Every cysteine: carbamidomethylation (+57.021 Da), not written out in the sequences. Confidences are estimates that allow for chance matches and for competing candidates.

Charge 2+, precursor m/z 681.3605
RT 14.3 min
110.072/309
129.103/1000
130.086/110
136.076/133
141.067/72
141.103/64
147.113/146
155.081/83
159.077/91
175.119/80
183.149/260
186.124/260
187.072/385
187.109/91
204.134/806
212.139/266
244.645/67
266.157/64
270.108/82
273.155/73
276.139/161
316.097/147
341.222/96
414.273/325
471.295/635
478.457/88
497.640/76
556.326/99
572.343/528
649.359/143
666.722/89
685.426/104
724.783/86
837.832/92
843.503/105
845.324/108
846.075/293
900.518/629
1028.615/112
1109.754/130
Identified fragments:
y1+: 147.113
y2+: 204.134
y4+: 414.273
y5+: 471.295
y6+: 572.343
y7+: 685.426
y9+: 843.503
y10+: 900.518
y11+: 1028.615
b2+: 187.072
y1-H2O+: 129.103
y1-NH3+: 130.086
y2-H2O+: 186.124
y2-NH3+: 187.109
b3-CH4SO+: 270.108
b3-H2O+: 316.097
a2+: 159.077
precursor-CH4SO++: 649.359
int. GP: 155.081
int. KGS: 273.155
int. M[+15.9949]K: 276.139
Putative IDs:
#1 GEM[+15.9949]KGSAITGPIGK - 0.99
PTMs: oxidation on M3
Chemical formula: C57H100N16O20S
Precursor error: +3.2 ppm
Intensity explained: 71%
Residues the ladder does not order: G1-E2, S6-A7, P11-I12

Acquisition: Sample origin: Arabidopsis thaliana. Experimental condition: material: seedlings, 3 days old; strain: Col-0; genotype: pACTIN2::FLAG-eL18y transgenic; extract: anti-FLAG immunoprecipitate; method: in-gel digest, nanoLC-MS/MS Q Exactive. Proteins were cut into peptides with trypsin. The data were collected using HCD fragmentation.